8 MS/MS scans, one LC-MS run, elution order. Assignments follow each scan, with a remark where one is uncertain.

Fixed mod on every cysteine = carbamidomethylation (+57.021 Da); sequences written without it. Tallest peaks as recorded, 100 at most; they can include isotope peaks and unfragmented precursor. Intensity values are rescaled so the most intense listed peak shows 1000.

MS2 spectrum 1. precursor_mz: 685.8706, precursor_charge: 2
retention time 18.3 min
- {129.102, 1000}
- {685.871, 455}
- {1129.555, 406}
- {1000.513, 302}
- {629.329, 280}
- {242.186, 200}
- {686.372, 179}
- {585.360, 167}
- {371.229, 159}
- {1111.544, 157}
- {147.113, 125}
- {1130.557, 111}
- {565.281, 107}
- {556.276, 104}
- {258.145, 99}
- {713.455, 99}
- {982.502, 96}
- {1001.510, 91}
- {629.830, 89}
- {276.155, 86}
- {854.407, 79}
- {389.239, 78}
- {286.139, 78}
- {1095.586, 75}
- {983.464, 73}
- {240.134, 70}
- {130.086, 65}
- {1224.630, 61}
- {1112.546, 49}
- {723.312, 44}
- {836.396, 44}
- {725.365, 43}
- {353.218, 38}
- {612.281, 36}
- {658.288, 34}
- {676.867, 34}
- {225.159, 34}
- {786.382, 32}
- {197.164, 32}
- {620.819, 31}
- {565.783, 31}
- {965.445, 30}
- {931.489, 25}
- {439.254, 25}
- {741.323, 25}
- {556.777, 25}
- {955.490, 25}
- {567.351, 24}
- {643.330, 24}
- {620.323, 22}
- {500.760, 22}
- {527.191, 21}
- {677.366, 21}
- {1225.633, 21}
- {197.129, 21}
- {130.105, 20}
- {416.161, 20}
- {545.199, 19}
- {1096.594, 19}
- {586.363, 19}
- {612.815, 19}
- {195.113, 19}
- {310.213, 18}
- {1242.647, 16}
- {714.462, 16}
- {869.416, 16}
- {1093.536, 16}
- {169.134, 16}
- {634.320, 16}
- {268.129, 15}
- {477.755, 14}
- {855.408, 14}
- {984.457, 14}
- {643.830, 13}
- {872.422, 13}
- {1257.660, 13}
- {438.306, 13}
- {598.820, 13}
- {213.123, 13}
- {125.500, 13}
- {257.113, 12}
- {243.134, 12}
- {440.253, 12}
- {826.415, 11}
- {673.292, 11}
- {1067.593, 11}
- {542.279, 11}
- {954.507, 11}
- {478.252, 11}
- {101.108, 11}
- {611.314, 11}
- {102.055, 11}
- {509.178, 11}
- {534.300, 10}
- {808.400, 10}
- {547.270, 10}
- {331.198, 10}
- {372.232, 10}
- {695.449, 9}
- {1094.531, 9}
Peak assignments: no ion series assigned
Possible peptides: none found

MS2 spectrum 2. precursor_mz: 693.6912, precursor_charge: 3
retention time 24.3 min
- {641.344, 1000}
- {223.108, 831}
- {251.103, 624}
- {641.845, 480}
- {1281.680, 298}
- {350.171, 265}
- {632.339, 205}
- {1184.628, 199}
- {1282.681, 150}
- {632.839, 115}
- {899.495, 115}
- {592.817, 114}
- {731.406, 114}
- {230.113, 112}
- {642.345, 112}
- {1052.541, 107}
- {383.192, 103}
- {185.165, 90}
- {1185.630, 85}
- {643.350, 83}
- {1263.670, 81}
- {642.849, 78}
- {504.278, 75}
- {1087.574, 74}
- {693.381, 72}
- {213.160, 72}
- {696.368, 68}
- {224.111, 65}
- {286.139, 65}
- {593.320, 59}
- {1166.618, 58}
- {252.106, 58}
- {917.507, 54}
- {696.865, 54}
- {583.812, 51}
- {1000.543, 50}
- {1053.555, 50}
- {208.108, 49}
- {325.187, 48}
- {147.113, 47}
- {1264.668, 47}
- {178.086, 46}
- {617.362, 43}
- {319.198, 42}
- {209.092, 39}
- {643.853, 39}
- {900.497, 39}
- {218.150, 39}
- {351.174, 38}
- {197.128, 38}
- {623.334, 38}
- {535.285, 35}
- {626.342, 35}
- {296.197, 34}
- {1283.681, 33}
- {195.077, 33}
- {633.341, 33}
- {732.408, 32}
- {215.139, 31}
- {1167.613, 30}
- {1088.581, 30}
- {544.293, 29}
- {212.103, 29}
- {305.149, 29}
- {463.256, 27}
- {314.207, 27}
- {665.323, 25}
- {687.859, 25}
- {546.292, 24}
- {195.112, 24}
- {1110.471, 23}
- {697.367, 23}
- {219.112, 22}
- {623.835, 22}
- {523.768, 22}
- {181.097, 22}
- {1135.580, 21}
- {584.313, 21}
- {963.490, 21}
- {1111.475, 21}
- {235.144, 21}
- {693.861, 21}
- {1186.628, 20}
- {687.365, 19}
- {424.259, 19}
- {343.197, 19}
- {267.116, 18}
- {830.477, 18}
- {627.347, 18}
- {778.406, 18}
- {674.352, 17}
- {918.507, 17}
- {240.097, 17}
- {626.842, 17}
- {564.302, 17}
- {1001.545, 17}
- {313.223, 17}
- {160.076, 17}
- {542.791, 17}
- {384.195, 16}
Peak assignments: no ion series assigned
Possible peptides: unassigned

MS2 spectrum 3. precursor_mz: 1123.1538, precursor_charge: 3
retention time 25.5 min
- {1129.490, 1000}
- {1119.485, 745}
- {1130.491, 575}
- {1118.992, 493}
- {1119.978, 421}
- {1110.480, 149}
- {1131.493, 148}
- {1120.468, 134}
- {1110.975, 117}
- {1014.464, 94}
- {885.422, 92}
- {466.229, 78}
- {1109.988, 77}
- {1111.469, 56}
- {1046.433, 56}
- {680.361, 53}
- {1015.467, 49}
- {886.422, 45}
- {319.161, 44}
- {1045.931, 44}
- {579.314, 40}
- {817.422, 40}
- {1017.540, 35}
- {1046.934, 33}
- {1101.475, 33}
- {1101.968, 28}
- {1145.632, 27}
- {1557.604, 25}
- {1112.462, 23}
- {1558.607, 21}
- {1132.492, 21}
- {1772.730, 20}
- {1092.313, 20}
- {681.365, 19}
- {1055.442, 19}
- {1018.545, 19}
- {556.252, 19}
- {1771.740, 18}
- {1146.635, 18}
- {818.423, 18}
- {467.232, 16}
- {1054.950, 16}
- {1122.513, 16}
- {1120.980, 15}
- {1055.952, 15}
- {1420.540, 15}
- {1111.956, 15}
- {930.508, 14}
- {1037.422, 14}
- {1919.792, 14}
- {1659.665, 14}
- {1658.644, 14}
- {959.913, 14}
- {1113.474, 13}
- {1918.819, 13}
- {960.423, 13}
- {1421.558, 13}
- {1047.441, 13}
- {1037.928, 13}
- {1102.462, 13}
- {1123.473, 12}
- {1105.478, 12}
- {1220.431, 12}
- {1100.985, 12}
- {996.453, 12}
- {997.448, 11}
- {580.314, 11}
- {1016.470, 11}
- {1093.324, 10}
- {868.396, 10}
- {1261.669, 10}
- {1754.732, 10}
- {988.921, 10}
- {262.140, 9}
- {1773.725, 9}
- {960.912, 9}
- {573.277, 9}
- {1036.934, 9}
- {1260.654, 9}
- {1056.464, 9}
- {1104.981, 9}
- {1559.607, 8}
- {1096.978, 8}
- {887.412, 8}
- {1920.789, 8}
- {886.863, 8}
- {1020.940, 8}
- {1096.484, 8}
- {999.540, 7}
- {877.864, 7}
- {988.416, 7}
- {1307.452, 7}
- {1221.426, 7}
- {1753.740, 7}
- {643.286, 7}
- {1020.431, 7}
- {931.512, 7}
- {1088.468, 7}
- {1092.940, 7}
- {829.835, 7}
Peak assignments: no ion series assigned
Possible peptides: no peptide assigned

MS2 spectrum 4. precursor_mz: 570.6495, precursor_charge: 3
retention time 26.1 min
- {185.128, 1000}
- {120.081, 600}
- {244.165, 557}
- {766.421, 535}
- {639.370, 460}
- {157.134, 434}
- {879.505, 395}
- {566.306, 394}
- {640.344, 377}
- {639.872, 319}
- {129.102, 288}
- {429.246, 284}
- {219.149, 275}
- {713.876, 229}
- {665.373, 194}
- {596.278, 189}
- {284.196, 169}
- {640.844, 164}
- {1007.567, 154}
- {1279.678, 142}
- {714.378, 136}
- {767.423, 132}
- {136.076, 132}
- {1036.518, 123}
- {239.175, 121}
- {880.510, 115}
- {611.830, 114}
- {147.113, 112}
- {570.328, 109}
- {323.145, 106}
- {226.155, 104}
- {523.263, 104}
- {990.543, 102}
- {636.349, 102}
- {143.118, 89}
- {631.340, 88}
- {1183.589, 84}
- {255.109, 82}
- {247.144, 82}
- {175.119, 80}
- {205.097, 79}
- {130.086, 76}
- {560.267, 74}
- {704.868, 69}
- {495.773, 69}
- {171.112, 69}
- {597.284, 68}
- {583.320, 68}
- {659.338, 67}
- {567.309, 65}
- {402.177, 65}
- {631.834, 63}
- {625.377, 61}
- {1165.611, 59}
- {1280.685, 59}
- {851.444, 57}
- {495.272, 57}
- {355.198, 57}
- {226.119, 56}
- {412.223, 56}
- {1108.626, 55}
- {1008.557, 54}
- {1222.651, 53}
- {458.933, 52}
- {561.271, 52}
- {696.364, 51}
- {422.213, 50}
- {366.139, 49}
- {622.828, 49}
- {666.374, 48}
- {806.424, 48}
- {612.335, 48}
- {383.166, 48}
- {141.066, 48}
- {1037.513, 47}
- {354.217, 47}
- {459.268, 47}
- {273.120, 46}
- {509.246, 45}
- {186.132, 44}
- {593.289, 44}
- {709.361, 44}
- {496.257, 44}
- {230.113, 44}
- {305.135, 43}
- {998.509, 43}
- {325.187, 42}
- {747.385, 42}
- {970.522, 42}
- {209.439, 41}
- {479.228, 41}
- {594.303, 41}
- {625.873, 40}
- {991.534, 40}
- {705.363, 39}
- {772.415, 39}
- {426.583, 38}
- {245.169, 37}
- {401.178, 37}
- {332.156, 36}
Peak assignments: no ion series assigned
Possible peptides: not identified

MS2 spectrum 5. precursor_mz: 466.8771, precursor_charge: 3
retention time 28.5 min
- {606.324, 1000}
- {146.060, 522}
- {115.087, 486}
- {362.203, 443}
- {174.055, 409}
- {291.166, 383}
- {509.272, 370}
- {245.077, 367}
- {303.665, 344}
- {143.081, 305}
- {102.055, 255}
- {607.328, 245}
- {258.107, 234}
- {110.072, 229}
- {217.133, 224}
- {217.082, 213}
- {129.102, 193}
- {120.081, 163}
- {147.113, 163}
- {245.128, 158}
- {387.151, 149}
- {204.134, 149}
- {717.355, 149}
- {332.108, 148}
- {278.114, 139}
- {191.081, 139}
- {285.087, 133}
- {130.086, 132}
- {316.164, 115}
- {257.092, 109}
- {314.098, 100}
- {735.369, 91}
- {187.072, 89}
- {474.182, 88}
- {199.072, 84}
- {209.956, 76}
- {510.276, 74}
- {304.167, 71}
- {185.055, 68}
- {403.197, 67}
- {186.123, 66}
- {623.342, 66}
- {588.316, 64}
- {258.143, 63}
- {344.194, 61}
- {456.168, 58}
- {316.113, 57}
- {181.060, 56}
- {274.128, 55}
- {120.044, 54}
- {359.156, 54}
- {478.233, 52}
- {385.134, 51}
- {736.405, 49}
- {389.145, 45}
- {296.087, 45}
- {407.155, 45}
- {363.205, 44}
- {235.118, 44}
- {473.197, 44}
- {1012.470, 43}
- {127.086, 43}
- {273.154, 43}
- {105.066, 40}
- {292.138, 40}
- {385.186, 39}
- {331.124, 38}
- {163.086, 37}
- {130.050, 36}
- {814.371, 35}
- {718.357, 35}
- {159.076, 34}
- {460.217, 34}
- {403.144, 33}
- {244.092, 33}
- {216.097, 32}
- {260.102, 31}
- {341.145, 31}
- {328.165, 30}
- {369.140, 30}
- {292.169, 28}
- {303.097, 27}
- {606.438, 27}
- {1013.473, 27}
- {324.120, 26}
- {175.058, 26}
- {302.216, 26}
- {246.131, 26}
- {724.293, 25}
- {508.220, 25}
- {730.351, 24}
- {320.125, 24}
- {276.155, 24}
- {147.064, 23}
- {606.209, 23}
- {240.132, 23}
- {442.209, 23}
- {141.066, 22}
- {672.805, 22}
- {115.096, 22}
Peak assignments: no ion series assigned
Possible peptides: unidentified

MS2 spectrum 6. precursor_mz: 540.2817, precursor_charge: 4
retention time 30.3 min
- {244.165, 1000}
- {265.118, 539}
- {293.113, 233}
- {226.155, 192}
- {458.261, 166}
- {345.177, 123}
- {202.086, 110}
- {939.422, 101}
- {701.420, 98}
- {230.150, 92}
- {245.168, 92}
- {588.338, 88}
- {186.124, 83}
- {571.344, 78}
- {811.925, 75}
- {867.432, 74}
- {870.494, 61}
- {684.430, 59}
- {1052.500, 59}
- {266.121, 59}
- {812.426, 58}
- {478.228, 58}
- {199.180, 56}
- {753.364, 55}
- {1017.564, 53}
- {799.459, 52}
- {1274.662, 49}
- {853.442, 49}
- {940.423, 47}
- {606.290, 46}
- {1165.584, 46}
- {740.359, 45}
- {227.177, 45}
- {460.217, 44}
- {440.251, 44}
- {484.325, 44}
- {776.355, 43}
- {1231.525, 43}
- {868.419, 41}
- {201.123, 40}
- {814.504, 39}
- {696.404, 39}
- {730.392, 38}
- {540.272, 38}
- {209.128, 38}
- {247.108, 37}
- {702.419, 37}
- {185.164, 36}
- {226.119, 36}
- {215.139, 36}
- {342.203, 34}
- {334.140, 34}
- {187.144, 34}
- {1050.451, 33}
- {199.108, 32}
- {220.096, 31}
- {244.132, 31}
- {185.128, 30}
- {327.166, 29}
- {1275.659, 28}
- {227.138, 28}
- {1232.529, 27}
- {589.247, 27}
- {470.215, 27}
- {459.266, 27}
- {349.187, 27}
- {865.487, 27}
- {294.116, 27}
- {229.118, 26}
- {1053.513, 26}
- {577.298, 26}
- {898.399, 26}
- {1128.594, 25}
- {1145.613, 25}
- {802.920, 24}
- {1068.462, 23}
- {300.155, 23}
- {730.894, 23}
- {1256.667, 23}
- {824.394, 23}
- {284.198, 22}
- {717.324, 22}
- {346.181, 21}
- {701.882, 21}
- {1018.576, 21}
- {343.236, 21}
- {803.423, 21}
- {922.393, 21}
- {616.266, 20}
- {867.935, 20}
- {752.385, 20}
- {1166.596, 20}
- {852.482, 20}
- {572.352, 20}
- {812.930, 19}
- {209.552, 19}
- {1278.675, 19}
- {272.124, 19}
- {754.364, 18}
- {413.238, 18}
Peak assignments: 244.165 -> y2 +PK, 588.338 -> y5 +TKD, 701.420 -> y6 +L, 814.504 -> y7 +L, 293.113 -> b2 +YE, 898.399 -> b7, 1231.525 -> b10 +FAD, 616.266 -> b10(2+), 226.155 -> y2-H2O, 227.138 -> y2-NH3, 265.118 -> a2, 300.155 -> int ADL, 327.166 -> int TKD-H2O, 334.140 -> int FAD, 342.203 -> int DLL, 343.236 -> int LTK, 345.177 -> int TKD, 349.187 -> int YGK, 413.238 -> int ADLL, 458.261 -> int LTKD, 478.228 -> int EYGK, 245.168 -> y2 isotope, 266.121 -> a2 isotope, 294.116 -> b2 isotope, 346.181 -> int TKD isotope, 459.266 -> int LTKD isotope, 702.419 -> y6 isotope, 1232.529 -> b10 isotope
Possible peptides: {"YEYGKEQFADLLLTKDPK": "very high, 99%"}

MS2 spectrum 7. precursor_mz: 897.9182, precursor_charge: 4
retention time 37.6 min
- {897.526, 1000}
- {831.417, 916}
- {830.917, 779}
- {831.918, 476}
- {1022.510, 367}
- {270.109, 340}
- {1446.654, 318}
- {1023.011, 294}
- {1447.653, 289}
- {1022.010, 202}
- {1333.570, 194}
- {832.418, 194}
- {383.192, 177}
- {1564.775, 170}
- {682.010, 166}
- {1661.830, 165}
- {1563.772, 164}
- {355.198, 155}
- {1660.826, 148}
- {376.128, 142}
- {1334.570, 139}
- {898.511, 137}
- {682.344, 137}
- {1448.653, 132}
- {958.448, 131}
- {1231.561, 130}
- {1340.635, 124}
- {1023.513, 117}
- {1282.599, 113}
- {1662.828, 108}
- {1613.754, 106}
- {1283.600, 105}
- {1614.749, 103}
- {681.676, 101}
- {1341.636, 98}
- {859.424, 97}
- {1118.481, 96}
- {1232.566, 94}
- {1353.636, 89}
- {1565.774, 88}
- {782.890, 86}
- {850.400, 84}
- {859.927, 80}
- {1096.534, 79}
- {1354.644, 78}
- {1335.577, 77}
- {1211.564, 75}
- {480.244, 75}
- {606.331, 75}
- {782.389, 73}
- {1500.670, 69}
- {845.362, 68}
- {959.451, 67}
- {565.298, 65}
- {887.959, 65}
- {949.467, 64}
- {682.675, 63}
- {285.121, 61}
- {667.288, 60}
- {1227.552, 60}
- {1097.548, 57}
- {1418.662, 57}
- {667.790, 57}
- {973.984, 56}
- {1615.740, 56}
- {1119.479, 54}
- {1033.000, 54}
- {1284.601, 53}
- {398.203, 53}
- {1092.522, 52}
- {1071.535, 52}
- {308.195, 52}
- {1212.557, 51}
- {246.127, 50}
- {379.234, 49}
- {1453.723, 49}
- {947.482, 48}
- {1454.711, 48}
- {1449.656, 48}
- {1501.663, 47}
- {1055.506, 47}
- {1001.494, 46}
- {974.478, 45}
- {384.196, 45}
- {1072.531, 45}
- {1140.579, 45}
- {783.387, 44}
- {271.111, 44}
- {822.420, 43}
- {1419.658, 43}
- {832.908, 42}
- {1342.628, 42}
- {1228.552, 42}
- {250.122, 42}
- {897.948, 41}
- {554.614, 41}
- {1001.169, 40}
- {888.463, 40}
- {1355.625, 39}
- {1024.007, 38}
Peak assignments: no ion series assigned
Possible peptides: no peptide assigned

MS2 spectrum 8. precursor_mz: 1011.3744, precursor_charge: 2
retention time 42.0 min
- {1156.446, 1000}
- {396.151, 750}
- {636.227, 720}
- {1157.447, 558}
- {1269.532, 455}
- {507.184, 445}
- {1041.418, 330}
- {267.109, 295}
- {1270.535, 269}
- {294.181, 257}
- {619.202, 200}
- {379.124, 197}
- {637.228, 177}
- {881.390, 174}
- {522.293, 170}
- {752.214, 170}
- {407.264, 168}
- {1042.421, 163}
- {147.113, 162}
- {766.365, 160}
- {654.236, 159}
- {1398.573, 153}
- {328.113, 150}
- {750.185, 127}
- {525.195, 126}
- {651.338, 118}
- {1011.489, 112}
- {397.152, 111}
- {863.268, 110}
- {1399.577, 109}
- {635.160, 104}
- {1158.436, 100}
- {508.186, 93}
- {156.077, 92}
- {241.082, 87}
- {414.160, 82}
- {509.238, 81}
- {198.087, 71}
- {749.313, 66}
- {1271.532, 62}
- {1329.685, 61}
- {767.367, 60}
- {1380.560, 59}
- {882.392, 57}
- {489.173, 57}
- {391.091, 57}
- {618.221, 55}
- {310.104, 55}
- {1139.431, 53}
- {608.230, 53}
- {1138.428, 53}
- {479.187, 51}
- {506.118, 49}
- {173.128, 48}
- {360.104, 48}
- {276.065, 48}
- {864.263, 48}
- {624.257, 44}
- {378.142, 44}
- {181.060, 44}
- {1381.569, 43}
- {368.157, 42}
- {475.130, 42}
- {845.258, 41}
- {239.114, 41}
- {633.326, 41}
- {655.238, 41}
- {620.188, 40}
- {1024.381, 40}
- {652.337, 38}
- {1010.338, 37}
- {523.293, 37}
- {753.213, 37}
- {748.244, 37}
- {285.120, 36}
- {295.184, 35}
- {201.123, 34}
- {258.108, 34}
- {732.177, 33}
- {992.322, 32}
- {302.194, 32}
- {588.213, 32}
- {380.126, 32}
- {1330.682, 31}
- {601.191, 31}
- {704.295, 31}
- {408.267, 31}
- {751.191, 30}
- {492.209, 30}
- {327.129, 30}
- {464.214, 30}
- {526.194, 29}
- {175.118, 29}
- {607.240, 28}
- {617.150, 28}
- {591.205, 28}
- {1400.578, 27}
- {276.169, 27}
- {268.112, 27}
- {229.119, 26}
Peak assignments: no ion series assigned
Possible peptides: no confident match

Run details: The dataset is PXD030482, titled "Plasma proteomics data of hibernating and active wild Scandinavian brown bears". This one is from Ursus arctos arctos. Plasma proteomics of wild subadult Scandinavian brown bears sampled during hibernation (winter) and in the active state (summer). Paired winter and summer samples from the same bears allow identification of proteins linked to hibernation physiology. The sample: material: blood plasma (EDTA); extract: 50K MWCO filter permeate. Proteolysis was carried out with trypsin. Setup: Q Exactive HF, HCD.